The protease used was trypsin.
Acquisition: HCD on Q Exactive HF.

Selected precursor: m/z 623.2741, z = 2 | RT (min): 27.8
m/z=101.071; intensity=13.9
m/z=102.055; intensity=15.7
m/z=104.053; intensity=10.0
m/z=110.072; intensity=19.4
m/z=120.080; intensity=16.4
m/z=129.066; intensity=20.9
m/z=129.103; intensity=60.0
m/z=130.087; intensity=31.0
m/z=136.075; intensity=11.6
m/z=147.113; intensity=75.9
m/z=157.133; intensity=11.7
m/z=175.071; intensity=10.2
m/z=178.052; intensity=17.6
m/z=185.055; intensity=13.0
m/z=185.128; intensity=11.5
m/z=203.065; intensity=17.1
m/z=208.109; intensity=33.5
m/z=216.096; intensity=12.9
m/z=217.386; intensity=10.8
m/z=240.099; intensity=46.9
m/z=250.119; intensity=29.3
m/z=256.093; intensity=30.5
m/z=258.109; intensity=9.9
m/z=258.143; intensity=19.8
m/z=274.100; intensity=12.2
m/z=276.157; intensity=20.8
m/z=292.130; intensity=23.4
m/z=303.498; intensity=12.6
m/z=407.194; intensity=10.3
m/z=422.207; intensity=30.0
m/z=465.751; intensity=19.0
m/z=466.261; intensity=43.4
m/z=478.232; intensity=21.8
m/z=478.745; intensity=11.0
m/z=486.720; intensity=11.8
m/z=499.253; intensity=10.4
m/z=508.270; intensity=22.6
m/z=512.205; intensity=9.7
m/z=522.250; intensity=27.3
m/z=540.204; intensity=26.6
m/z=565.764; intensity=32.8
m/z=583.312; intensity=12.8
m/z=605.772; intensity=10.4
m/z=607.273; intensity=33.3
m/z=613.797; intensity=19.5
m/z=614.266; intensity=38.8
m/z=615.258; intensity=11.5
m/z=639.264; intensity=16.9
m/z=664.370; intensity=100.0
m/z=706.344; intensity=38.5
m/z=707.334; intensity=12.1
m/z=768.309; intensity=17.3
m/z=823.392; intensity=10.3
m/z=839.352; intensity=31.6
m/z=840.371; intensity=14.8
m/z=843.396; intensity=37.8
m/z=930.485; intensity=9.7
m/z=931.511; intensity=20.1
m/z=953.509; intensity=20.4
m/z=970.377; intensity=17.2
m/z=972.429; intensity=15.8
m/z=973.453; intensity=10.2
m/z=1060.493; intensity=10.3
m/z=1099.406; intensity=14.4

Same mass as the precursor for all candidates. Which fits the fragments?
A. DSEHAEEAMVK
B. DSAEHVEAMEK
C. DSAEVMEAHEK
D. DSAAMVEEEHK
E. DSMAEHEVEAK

Option B: DSAEHVEAMEK. Series b and y, matched ions: 6 for A, 19 for B, 11 for C, 7 for D and 4 for E.

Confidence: almost certain, 99%
Peak identities: 102.055 imm(E); 104.053 imm(M); 110.072 imm(H); 129.103 y1-H2O+; 130.087 y1-NH3+; 147.113 y1+; 175.071 a2+; 185.055 b2-H2O+; 203.065 b2+; 256.093 b3-H2O+; 258.143 y2-H2O+; 274.100 b3+; 276.157 y2+; 407.194 y3+; 422.207 y7++; 478.232 y4+; 486.720 y8++; 512.205 a5+; 522.250 y9++; 540.204 b5+; 565.764 y10++; 607.273 y5+; 614.266 precursor-H2O++; 639.264 b6+; 706.344 y6+; 768.309 b7+; 839.352 b8+; 843.396 y7+; 970.377 b9+; 972.429 y8+